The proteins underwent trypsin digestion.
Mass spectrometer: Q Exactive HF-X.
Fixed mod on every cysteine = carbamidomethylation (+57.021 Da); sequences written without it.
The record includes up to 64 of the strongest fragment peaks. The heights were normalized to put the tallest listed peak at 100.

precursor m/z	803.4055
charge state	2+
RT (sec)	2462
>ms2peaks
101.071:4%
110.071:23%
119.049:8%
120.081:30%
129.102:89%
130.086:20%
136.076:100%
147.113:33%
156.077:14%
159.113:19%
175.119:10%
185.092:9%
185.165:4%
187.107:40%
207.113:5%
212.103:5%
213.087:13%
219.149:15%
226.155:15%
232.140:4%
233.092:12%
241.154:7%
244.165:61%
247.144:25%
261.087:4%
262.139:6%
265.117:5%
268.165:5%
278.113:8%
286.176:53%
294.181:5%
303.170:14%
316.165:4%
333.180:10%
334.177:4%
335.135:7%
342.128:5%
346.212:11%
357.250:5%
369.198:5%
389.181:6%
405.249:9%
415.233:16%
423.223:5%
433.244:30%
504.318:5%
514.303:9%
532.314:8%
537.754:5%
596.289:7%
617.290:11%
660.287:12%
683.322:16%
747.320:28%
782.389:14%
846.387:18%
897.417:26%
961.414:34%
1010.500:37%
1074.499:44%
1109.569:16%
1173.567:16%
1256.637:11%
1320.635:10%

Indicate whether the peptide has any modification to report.
Yes: oxidation on M12.

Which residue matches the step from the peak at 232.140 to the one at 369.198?
gap=137.058; residue=histidine (H); residue mass=137.059

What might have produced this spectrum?
SVVFVIDVSGSM[Oxidation]HGR
How sure: 99%

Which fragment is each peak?
- immonium H, 110.071
- immonium F, 120.081
- a2+, 159.113
- y1+, 175.119
- b2+, 187.107
- y2+, 232.140
- b3-H2O+, 268.165
- b3+, 286.176
- int(VVF), 346.212
- y3+, 369.198
- a4+, 405.249
- b4-H2O+, 415.233
- b4+, 433.244
- a5+, 504.318
- b5-H2O+, 514.303
- b5+, 532.314
- y10++, 537.754
- y6-CH4SO+, 596.289
- y6+, 660.287
- y7-CH4SO+, 683.322
- y7+, 747.320
- y8-CH4SO+, 782.389
- y8+, 846.387
- y9-CH4SO+, 897.417
- y9+, 961.414
- y10-CH4SO+, 1010.500
- y10+, 1074.499
- y11-CH4SO+, 1109.569
- y11+, 1173.567
- y12-CH4SO+, 1256.637
- y12+, 1320.635

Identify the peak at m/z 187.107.
m/z 187.107 corresponds to b2+, i.e. the first 2 residues (SV), charge 1+.